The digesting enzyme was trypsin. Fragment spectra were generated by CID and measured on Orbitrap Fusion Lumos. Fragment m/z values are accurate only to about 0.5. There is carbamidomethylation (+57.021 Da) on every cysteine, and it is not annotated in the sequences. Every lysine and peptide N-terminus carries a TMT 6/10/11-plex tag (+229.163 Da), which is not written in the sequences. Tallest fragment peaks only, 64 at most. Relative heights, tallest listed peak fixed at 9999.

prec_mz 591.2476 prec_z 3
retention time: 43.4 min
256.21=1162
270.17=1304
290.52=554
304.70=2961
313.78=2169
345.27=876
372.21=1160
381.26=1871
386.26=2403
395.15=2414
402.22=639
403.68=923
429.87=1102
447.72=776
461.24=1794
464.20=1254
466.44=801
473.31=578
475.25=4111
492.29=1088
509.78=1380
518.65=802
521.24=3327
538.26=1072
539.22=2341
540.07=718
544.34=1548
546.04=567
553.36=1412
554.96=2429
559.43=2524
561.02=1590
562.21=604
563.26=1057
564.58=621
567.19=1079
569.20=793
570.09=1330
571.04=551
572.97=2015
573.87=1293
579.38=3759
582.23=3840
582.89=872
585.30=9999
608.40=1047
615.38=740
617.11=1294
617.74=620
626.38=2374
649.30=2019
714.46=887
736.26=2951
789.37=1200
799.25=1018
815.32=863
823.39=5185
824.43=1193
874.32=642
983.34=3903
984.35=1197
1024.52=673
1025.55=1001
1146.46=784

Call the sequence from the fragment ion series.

The uncharged mass of the precursor at m/z 591.2476 (3+) is 1770.721 Da.

y ladder, read from the C-terminal end, beginning with water plus a proton (19.018):
y 464.20: +445.18 = a stretch that the mass alone does not identify
y 521.24: +57.04 = G
y 649.30: +128.06 = Q
y 736.26: +86.96 = S
y 823.39: +87.13 = S
y 983.34: +159.95 = C(+57.02)
y 1146.46: +163.12 = Y
From: last y ion; to: whole peptide (MH+); difference: 625.27 = a stretch that the mass alone does not identify

b series from the N-terminal end, starting value H+ (1.007):
b1 345.27: +344.26 = D with the terminal +229.16
b2 402.22: +56.95 = G
b3 539.22: +137.00 = H
b5 789.37: +250.15 = a gap that fits H + L/I, or S + Y (order open)

Given the precursor mass, the b ion at 539.22 and the y ion at 1146.46 break bonds that are 87.06 apart: S

Combined: DGHSYCSSQG[445.18]. These steps give only the mass of each gap.

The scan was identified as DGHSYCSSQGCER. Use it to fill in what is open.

445.18: C[Carbamidomethyl]ER, 445.174 by calculation
The peptide's calculated mass is 1770.725 Da.

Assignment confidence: almost certain
Annotated peaks: 270.17 b(3)++, 313.78 b(4)++, 345.27 b(1)+, 395.15 b(5)++, 402.22 b(2)+, 464.20 y(3)+, 466.44 b(6)-H2O++, 475.25 b(6)++, 492.29 y(8)++, 509.78 b(7)-H2O++, 518.65 b(7)++, 521.24 y(4)+, 539.22 b(3)+, 540.07 b(3)+ isotope, 553.36 b(8)-H2O++, 585.30 precursor-H2O+++, 608.40 y(10)-H2O++ or b(4)-H2O+, 626.38 b(4)+ or b(9)++, 649.30 y(5)+, 714.46 y(12)++, 736.26 y(6)+, 789.37 b(5)+, 799.25 b(12)++, 823.39 y(7)+, 824.43 y(7)+ isotope, 983.34 y(8)+, 984.35 y(8)+ isotope, 1146.46 y(9)+